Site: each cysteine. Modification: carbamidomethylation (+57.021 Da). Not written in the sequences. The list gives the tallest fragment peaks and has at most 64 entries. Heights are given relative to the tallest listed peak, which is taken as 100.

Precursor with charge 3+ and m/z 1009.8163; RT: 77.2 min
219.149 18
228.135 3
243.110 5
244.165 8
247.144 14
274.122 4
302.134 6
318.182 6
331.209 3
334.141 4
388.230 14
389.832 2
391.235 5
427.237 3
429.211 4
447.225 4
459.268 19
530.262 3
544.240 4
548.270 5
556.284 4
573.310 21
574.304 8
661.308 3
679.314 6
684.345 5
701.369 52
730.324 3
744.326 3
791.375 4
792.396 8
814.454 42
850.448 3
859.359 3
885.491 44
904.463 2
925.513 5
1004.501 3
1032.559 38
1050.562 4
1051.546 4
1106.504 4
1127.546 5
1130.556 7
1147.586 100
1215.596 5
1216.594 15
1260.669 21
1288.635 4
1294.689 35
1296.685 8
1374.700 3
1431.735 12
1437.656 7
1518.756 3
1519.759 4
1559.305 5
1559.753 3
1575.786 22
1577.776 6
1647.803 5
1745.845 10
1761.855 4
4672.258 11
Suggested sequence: FVAETMLSEMQNAGSGNIDFAIQNAGGVR
Match confidence: confident
Other contenders: -
PTMs: none
Precursor mass error: +1.5 ppm
Share of listed intensity explained: 72%
Bonds covered: 19 of 28
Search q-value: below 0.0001
Precursor neutral mass: 3026.427 Da
Annotation:
ion	m/z
a(2)	219.149
int. NI	228.135
int. QN	243.110
b(2)	247.144
int. AET	302.134
b(3)	318.182
y(3)	331.209
int. DFA	334.141
y(4)	388.230
b(4)-H2O	429.211
b(4)	447.225
y(5)	459.268
b(5)-H2O	530.262
b(5)	548.270
y(6)-NH3	556.284
y(6)	573.310
b(6)-H2O	661.308
b(6)	679.314
y(7)-NH3	684.345
y(7)	701.369
b(7)	792.396
y(8)	814.454
y(9)	885.491
y(10)	1032.559
y(11)-NH3	1130.556
y(11)	1147.586
y(12)	1260.669
y(14)	1431.735
y(15)	1518.756
y(15) isotope	1519.759
y(16)	1575.786

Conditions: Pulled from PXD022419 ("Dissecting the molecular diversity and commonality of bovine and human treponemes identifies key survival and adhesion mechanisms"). Recorded for this sample: organism: Treponema phagedenis; material: cell pellet. The enzyme used for digestion was trypsin. Note that the instrument was Q Exactive.